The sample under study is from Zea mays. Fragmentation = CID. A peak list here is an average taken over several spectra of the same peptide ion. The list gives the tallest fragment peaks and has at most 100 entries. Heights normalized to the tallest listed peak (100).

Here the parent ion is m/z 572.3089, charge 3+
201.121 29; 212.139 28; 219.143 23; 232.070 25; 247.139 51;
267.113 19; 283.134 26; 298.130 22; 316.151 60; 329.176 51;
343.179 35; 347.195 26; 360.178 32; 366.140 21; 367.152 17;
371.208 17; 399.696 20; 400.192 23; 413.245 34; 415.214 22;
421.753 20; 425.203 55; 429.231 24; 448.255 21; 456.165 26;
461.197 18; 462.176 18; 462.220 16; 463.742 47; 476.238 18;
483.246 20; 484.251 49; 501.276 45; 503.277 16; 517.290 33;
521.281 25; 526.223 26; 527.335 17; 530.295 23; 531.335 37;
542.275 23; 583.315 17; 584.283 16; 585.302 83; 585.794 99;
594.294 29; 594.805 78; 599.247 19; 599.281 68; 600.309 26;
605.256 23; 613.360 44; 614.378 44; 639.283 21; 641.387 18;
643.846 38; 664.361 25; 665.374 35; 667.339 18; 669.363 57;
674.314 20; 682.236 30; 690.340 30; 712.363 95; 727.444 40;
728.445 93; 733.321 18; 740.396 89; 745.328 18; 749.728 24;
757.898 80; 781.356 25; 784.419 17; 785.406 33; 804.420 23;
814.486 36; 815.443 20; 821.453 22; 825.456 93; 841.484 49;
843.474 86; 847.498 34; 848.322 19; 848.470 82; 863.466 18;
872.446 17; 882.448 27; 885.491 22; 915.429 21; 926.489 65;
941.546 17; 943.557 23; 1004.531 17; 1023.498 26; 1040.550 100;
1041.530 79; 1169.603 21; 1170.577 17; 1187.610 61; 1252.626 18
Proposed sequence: SIDLVFNTLLDHATR
Est. probability: 99%
Runners-up: none in contention
Formula: C76H123N21O24 | Calculated mass: 1713.9050 Da | Matched intensity: 35%
Peak identities:
b2	201.121
b3-18	298.130
b3	316.151
int(NTL)	329.176
y3	347.195
y7^2	413.245
b4	429.231
y8^2	463.742
int(FNTL)	476.238
y4	484.251
y10-18^2	585.302
y10-17^2	585.794
y10^2	594.294
y5	599.281
y11^2	643.846
y6	712.363
y13^2	757.898
y7	825.456
b8-18	872.446
y8	926.489
y9-17	1023.498
y9	1040.550
y10-18	1169.603
y10-17	1170.577
y10	1187.610